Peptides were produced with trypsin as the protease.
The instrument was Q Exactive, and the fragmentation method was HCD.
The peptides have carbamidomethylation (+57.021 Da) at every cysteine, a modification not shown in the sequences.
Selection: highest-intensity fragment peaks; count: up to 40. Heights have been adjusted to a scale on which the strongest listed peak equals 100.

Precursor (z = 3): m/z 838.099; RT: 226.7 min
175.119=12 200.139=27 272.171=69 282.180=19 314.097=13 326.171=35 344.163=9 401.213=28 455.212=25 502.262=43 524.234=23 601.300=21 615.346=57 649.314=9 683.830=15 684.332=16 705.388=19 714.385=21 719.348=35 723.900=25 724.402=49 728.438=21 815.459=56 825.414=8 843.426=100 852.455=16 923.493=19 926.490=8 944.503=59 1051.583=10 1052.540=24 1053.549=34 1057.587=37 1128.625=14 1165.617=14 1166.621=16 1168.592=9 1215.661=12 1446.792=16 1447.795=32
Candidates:
  M(ox)PVSAVLEPLDESALESILTEPR: 0.99
Modifications: oxidation on M1
Molecular formula: C109H182N26O39S
Calculated mass: 2511.2778 Da
Backbone bonds with an ion: 15 of 22
Stretches of unproven order: M1-V3, S4-V6, P9-D11, S17-I18
Ion assignments: 175.119 y1, 272.171 y2, 401.213 y3, 502.262 y4, 615.346 y5, 815.459 y7, 944.503 y8, 1057.587 y9, 1128.625 y10, 1215.661 y11, 344.163 b3, 601.300 b6, 714.385 b7, 843.426 b8, 1168.592 b11, 926.490 y8-H2O, 825.414 b8-H2O, 326.171 PLD internal, 455.212 EPLD internal